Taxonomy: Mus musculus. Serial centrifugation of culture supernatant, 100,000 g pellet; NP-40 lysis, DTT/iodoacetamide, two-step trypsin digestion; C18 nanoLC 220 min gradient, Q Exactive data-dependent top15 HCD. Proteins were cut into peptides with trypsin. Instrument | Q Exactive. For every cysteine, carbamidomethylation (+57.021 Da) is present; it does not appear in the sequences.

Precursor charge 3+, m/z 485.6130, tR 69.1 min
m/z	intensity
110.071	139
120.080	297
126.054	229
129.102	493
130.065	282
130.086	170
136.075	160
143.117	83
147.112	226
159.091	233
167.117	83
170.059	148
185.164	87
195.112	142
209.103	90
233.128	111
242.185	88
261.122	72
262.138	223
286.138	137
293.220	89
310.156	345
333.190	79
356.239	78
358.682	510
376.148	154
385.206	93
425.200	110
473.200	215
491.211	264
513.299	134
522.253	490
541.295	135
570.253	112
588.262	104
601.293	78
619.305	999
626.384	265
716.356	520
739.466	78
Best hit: LKVLDGIPPPYDK
P(correct): 99%
Modifications: none
Molecular formula: C69H111N15O19
Precursor error: -0.6 ppm
Observed mass: 1453.817 Da
Stretches of unproven order: L1-K2, V3-G6
Peak assignments:
110.071	139	n/a
120.080	297	n/a
126.054	229	n/a
129.102	493	y1-H2O
130.065	282	n/a
130.086	170	y1-NH3
136.075	160	immonium Y
143.117	83	n/a
147.112	226	y1
159.091	233	n/a
167.117	83	int. PP-CO
170.059	148	n/a
185.164	87	n/a
195.112	142	int. PP
209.103	90	n/a
233.128	111	int. PY-CO
242.185	88	b2
261.122	72	int. PY
262.138	223	y2
286.138	137	int. LDG
293.220	89	n/a
310.156	345	y5²⁺
333.190	79	n/a
356.239	78	n/a
358.682	510	y6²⁺
376.148	154	int. PYD
385.206	93	int. VLDG
425.200	110	y3
473.200	215	int. PPYD
491.211	264	n/a
513.299	134	n/a
522.253	490	y4
541.295	135	n/a
570.253	112	int. PPPYD
588.262	104	n/a
601.293	78	y5-H2O
619.305	999	y5
626.384	265	b6
716.356	520	y6
739.466	78	b7